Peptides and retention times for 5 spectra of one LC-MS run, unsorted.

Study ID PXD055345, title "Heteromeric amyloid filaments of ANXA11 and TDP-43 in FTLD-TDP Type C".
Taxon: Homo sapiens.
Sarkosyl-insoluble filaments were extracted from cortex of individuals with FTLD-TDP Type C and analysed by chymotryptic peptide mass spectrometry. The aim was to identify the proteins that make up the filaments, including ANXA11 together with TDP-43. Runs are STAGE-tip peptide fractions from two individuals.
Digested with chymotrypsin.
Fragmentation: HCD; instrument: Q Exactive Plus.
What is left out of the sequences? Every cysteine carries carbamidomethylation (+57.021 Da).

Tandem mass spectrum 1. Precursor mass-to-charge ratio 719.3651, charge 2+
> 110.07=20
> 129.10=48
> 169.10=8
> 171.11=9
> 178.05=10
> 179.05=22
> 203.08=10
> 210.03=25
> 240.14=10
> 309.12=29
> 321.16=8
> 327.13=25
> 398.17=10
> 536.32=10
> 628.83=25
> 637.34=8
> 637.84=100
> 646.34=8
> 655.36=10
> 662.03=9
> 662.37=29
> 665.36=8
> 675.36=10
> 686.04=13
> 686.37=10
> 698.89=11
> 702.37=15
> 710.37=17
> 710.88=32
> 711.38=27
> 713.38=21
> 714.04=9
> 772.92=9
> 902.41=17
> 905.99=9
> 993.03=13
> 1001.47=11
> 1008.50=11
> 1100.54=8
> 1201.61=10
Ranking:
  MAARSGQAEVVRY (prob. 99%)
Fragment matches: 536.32 y4, 665.36 y5, 1008.50 y9, 203.08 b2, 902.41 b9, 1001.47 b10, 1100.54 b11, 628.83 b12 2+, 321.16 y2-NH3, 710.37 precursor-H2O 2+
Retention time: 31.6 min

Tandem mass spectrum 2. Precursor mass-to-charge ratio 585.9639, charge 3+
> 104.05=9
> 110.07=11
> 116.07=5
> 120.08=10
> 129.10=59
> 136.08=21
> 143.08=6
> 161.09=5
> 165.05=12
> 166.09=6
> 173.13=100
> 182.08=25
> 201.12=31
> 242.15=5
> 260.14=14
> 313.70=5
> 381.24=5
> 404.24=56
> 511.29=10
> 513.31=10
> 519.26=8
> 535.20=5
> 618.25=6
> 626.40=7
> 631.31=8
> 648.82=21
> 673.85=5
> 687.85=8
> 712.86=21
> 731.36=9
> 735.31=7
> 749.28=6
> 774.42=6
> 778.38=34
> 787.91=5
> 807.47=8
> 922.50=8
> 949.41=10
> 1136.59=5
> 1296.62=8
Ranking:
  SIMKCDVDIRKDLY (prob. 99%)
Fragment matches: 182.08 y1, 807.47 y6, 404.24 y6 2+, 922.50 y7, 511.29 y8 2+, 1136.59 y9, 1296.62 y10, 648.82 y10 2+, 712.86 y11 2+, 778.38 y12 2+, 519.26 y12 3+, 201.12 b2, 735.31 b6, 949.41 b8, 673.85 b11 2+, 731.36 b12 2+, 787.91 b13 2+, 173.13 a2, 260.14 internal MK, 513.31 internal DIRK, 535.20 internal MKCD, 104.05 imm. M, 136.08 imm. Y
Retention time: 66.3 min

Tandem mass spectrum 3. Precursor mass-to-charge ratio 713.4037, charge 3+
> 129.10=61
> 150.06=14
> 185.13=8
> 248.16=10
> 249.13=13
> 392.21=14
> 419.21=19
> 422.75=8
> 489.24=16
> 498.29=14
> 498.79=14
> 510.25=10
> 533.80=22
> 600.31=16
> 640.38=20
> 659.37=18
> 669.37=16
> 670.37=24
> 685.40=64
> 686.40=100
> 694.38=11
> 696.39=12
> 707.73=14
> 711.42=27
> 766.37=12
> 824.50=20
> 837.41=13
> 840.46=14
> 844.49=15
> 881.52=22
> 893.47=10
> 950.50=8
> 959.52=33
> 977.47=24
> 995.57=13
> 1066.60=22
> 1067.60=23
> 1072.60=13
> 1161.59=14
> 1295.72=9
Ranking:
  LGRVVDALGNAIDGKGPIGSKT (prob. 99%)
Fragment matches: 248.16 y2, 392.21 y4, 659.37 y7, 844.49 y9, 422.75 y9 2+, 959.52 y10, 1072.60 y11, 640.38 b6, 711.42 b7, 824.50 b8, 881.52 b9, 995.57 b10, 1066.60 b11, 533.80 b11 2+, 707.73 precursor-NH3 3+, 1067.60 b11 M+1
Retention time: 80.1 min

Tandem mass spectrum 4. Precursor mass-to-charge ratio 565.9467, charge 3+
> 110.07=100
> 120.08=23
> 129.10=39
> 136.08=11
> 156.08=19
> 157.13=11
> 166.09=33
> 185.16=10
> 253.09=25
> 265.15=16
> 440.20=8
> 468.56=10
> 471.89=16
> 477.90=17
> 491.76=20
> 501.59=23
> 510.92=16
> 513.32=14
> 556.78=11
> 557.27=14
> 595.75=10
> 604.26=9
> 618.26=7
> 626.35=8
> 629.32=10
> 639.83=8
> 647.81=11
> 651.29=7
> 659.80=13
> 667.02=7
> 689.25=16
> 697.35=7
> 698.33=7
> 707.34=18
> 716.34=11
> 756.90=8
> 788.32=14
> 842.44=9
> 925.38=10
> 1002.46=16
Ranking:
  HDSGYEVHHQKLVF (prob. 99%)
Fragment matches: 166.09 y1, 265.15 y2, 253.09 b2, 689.25 b6, 788.32 b7, 925.38 b8, 595.75 b10 2+, 659.80 b11 2+, 716.34 b12 2+, 707.34 b12-H2O 2+, 110.07 imm. H, 120.08 imm. F, 136.08 imm. Y
Retention time: 46.0 min

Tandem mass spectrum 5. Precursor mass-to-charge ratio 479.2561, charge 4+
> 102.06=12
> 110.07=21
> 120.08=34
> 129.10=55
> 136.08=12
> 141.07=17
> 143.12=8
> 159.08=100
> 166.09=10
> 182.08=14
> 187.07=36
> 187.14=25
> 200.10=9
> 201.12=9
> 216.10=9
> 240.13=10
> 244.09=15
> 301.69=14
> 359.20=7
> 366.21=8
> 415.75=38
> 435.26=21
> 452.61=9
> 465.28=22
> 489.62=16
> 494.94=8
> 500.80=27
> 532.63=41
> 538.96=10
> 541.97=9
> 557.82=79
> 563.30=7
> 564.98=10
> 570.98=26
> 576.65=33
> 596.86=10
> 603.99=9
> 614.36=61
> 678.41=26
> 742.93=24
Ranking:
  DANEEKINAVVETGRRL (prob. 99%)
Fragment matches: 301.69 y5 2+, 366.21 y6 2+, 415.75 y7 2+, 465.28 y8 2+, 500.80 y9 2+, 557.82 y10 2+, 614.36 y11 2+, 678.41 y12 2+, 452.61 y12 3+, 742.93 y13 2+, 576.65 y15 3+, 187.07 b2, 159.08 a2, 216.10 internal NE-CO, 244.09 internal NE, 102.06 imm. E
Retention time: 65.9 min